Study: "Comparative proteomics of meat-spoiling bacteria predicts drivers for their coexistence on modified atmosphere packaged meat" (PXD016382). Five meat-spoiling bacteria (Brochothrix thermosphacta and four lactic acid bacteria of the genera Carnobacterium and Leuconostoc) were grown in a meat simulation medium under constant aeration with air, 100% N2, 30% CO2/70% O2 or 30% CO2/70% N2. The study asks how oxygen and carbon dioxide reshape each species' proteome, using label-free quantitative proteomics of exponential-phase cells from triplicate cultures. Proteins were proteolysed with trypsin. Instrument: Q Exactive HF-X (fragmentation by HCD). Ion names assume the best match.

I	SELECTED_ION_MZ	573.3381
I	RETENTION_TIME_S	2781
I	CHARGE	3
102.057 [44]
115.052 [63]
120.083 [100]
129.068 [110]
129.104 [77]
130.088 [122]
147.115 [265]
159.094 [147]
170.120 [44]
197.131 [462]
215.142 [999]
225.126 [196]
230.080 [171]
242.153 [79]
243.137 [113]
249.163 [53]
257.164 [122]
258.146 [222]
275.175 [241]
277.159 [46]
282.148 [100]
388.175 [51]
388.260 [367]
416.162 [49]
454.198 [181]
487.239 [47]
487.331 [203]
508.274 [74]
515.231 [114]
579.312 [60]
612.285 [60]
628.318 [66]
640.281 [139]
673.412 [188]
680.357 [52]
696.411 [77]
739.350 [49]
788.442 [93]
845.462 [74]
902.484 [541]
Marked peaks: 147.115 y1, 696.411 y6, 129.104 y1-H2O, 130.088 y1-NH3, 120.083 Imm-F
Interpretation: LLQHVGQVFPNQLPK (60%)